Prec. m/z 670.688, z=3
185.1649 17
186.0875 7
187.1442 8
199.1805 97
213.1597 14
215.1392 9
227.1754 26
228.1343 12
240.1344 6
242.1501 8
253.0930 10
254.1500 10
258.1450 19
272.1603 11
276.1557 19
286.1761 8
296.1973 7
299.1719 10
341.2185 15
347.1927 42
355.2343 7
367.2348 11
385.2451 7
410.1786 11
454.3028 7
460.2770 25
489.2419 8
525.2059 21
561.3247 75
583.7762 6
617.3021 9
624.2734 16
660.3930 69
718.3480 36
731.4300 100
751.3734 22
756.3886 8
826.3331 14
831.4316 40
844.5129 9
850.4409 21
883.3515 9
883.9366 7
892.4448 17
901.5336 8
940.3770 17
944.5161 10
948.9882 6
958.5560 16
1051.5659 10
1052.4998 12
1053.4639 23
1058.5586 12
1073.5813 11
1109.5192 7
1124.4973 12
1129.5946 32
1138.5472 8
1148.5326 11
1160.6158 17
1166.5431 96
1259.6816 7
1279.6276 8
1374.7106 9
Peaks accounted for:
ion	m/z
y2 +EK	276.1557
y3 +A	347.1927
y4 +L	460.2770
y5 +T	561.3247
y6 +V	660.3930
y7 +A	731.4300
y8 +L	844.5129
y9 +G	901.5336
y10 +G	958.5560
y11 +D	1073.5813
y12 +S	1160.6158
y13 +V	1259.6816
y14 +D	1374.7106
y15++ +H	756.3886
y18++ +NSA	892.4448
y19++ +I	948.9882
b2 +LI	227.1754
b3 +N	341.2185
b7	751.3734
b8 +V	850.4409
b10 +SD	1052.4998
b11 +G	1109.5192
b12 +G	1166.5431
b12++	583.7762
b13 +L	1279.6276
y2-H2O	258.1450
y5-H2O++	272.1603
y18-NH3++	883.9366
b12-H2O	1148.5326
a2	199.1805
a12	1138.5472
internal TL-CO	187.1442
internal TL	215.1392
internal IN	228.1343
internal GLA	242.1501
internal HD	253.0930
internal TLA	286.1761
internal GGLA	299.1719
internal LAVT	385.2451
internal NSAH	410.1786
Interpretation: LINSAHDVSDGGLAVTLAEK
Confidence in the match: 99%
Chemical formula: C86H144N24O31
Calculated mass: 2009.0429 Da
Bond coverage: 17 of 19
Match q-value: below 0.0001
Residues whose order the peaks leave open: S4-A5, E19-K20

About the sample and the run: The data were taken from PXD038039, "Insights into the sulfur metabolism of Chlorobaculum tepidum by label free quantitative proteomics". The sample is from Chlorobaculum tepidum TLS. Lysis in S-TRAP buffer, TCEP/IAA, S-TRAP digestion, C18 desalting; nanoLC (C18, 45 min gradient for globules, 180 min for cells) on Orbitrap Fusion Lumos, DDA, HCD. Experimental condition: material: whole cell lysate; time: 40 hours post incubation. Digestion enzyme: trypsin. The fragmentation method was HCD.